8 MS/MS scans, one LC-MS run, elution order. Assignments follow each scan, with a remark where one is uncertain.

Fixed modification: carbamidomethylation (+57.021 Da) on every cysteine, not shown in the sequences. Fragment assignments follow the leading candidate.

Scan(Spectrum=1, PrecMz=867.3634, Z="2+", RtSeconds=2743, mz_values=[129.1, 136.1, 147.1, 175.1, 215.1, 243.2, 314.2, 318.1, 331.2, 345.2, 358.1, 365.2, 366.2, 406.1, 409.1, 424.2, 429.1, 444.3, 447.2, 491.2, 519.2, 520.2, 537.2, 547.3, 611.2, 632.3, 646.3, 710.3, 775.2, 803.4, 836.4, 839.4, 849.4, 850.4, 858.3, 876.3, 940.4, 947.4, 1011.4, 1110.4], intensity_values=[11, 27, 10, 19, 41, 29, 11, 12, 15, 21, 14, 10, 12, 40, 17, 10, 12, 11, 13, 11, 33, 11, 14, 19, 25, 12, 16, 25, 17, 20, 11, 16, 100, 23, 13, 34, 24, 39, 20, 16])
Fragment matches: {"136.1": "Imm-Y", "175.1": "y1", "215.1": "a2", "243.2": "b2", "358.1": "b3", "409.1": "y3", "611.2": "y5", "710.3": "y6", "839.4": "y7", "858.3": "precursor-H2O++", "940.4": "y8", "1011.4": "y9"}
Best hit: IEDSDYATEVSN[Deamidated]M[Oxidation]SR (almost certain, 98%)
Modified residues: deamidation on N12 and oxidation on M13
Molecular formula: C69H108N18O32S
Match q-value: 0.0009
Order taken from the database: I1-E2, S4-Y6, S11-N12, M13-S14

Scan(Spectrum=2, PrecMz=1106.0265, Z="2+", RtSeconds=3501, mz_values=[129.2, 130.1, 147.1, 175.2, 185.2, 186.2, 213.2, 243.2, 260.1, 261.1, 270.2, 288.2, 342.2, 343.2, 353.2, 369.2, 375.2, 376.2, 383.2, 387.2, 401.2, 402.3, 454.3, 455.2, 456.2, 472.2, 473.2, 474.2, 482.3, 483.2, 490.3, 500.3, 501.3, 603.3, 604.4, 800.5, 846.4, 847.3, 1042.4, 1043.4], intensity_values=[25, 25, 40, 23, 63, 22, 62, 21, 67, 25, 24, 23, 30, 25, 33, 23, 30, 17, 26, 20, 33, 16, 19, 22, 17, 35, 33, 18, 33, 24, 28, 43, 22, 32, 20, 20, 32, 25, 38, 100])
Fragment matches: {"129.2": "y1-H2O", "147.1": "y1", "185.2": "a2", "213.2": "b2", "243.2": "y2-NH3", "260.1": "y2", "342.2": "b3", "375.2": "y3", "472.2": "a5 or y4-H2O", "482.3": "b5-H2O", "490.3": "y4", "500.3": "b5", "603.3": "y5", "846.4": "y8"}
Best hit: VLESAIANAEHN[Deamidated]DGADIDDLK (about even, 40%) or VLESAIAN[Deamidated]AEHNDGADIDDLK (about even, 40%)
Same sequence; the site is what is uncertain.

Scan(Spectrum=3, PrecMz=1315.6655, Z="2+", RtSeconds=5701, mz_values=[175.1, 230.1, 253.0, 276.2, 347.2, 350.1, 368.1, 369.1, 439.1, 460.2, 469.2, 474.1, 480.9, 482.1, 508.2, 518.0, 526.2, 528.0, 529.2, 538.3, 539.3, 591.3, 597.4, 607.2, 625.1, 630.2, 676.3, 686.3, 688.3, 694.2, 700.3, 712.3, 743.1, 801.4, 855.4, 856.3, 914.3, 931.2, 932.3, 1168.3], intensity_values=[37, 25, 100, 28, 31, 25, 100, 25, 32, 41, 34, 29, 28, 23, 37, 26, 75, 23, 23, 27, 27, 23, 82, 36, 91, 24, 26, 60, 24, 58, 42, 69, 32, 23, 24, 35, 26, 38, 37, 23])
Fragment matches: {"175.1": "y1", "253.0": "b2", "276.2": "y2", "347.2": "y3", "350.1": "b3-H2O", "368.1": "b3", "369.1": "b3 M+1", "460.2": "y4", "469.2": "b4", "508.2": "b5-H2O", "526.2": "b5", "607.2": "b6-H2O", "625.1": "b6", "694.2": "b7-H2O", "700.3": "y6", "712.3": "b7", "801.4": "y7", "914.3": "y8"}
Best hit: DHDTGVSPVFAGGIEYAITPE[Methyl]IATR (more likely than not, 80%)

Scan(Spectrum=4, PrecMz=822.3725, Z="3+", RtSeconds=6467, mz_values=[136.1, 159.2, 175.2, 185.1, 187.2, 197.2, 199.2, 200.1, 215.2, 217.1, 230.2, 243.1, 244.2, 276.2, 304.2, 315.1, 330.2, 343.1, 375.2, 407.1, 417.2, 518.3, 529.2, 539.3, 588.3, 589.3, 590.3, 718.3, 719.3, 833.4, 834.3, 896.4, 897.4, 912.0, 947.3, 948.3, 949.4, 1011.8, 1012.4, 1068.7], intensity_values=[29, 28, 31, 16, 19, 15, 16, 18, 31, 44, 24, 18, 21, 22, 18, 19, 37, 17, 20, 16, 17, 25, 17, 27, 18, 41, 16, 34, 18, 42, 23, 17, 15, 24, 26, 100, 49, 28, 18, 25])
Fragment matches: {"159.2": "Imm-W", "175.2": "y1", "215.2": "a2", "243.1": "b2", "304.2": "y2", "343.1": "a4", "417.2": "y3", "518.3": "y4", "529.2": "a5", "539.3": "b5-H2O", "588.3": "y10++ or b10++", "589.3": "y5", "590.3": "y5 M+1", "718.3": "y6", "719.3": "y6 M+1", "833.4": "y7", "834.3": "y7 M+1", "948.3": "y8", "949.4": "y8 M+1"}
Best hit: ELAGWMCDVLDNIN[Deamidated]DEATIER (less likely, 35%) or ELAGWMCDVLDN[Deamidated]INDEATIER (less likely, 5%)
Same sequence; the site is what is uncertain.

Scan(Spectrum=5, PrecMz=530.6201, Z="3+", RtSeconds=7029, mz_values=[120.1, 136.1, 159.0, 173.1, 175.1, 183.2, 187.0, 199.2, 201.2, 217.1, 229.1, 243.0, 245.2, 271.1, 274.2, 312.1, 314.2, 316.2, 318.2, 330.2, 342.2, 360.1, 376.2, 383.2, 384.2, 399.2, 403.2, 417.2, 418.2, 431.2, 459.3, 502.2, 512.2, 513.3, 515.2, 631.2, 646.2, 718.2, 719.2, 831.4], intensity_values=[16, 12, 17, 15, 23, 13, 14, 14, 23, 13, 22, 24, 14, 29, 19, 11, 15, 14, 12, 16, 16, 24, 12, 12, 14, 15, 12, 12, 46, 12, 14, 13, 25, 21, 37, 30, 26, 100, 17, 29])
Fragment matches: {"120.1": "Imm-F", "175.1": "y1", "243.0": "a2", "271.1": "b2", "274.2": "y2", "316.2": "y5++", "360.1": "y6++", "403.2": "y3", "418.2": "b3", "515.2": "b4", "631.2": "y5", "646.2": "b5", "718.2": "y6", "719.2": "y6 M+1", "831.4": "y7"}
Best hit: [Delta:H(2)C(2)]-IMFPMIISVEEVR (highly likely, 90%)
Modified residues: an acetaldehyde adduct on the N-terminus
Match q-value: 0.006
Order taken from the database: I1-M2, V9-E10

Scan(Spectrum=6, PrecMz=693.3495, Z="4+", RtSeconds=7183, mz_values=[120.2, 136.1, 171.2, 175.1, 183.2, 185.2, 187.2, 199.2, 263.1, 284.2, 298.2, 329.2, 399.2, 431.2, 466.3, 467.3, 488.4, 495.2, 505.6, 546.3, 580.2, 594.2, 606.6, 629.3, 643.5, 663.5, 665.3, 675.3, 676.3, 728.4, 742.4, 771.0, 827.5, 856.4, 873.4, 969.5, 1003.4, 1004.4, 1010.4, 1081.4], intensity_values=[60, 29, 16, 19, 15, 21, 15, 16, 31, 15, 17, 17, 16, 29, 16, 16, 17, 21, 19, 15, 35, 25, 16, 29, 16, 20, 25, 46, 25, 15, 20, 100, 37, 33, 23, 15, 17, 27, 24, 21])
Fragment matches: {"120.2": "Imm-F", "175.1": "y1", "399.2": "y4-NH3", "466.3": "y13+++", "467.3": "b4", "495.2": "y14+++", "643.5": "y6", "663.5": "y12++", "742.4": "y14++", "771.0": "y15++", "827.5": "y16++", "856.4": "y8-NH3", "873.4": "y8", "1004.4": "b9", "1010.4": "y9", "1081.4": "y10"}
Best hit: ELSHFAN[Deamidated]GFLIGSALMAHDDLNAAVR (about even, 50%) or ELSHFANGFLIGSALMAHDDLNAAVR isolated at M+1 (less likely, 35%)
A deamidated peptide is hard to tell from a heavier isotope of the unmodified one.

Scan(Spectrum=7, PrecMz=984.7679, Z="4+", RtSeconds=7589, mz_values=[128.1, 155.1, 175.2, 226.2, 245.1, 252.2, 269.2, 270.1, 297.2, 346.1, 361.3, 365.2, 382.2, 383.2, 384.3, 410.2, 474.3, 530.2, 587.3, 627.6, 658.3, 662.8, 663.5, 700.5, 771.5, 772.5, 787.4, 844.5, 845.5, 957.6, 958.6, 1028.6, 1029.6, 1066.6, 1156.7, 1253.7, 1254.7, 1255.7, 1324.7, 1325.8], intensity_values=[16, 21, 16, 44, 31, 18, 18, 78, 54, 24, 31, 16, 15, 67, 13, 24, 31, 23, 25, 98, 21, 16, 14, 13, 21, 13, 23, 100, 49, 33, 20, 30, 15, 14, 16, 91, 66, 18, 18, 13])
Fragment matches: {"128.1": "a1", "175.2": "y1", "252.2": "b2-H2O", "270.1": "b2", "361.3": "y3", "365.2": "b3-H2O", "383.2": "b3", "384.3": "b3 M+1", "474.3": "y4", "530.2": "b4", "587.3": "y5", "627.6": "y13++", "658.3": "b5", "662.8": "y14++", "700.5": "y6", "771.5": "b6", "772.5": "b6 M+1", "787.4": "y7", "844.5": "y8", "845.5": "y8 M+1", "957.6": "y9", "958.6": "y9 M+1", "1028.6": "y10", "1029.6": "y10 M+1", "1066.6": "b9", "1156.7": "y12", "1253.7": "y13", "1254.7": "y13 M+1", "1324.7": "y14", "1325.8": "y14 M+1"}
Best hit: [Acetyl]-LNLFQLSAHPGIVQEGYDETDEIAPGAALGSLLLSVR (highly likely, 85%)
Modified residues: acetylation on the N-terminus
Molecular formula: C176H279N45O57
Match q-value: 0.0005
Order taken from the database: L1-N2, S7-H9, P10-I23, G26-A27, S35-V36

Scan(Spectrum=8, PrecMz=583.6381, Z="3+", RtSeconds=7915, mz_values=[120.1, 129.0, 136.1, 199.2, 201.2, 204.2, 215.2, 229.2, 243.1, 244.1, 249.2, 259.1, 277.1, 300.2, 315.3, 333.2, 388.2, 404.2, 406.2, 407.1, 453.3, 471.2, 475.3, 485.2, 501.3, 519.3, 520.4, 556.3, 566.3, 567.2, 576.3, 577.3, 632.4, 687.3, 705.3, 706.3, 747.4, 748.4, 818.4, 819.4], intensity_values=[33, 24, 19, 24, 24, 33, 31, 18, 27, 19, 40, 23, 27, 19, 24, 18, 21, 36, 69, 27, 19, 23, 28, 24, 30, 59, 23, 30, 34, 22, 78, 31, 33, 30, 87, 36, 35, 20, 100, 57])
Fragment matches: {"120.1": "Imm-F", "129.0": "y1-H2O", "204.2": "y2", "249.2": "a2", "259.1": "b2-H2O", "277.1": "b2", "315.3": "y3-H2O", "333.2": "y3", "388.2": "b3-H2O", "404.2": "y4", "406.2": "b3", "407.1": "b3 M+1", "475.3": "y5", "501.3": "b4-H2O", "519.3": "b4", "520.4": "b4 M+1", "576.3": "y6", "577.3": "y6 M+1", "632.4": "b5", "687.3": "y7-H2O", "705.3": "y7", "706.3": "y7 M+1", "747.4": "b6", "748.4": "b6 M+1", "818.4": "y8 or b7"}
Best hit: [Acetyl]-SFELIDAILETAAEGK (highly likely, 85%)
Modified residues: acetylation on the N-terminus
Molecular formula: C78H125N17O28
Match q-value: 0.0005
Order taken from the database: S1-F2, A7-L9, G15-K16

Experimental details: This sample is of Salmonella phage SPN3US origin. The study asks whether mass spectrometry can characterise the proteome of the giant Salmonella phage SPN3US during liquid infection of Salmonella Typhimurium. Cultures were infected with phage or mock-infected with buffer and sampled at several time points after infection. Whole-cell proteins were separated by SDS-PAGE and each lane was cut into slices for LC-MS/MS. Sample details: material: cells; medium: M9CA medium with glucose. Proteolytic enzyme: trypsin. Measurements were performed with Orbitrap Fusion Lumos as the instrument. MS2 resolution: low (0.5 m/z tolerance).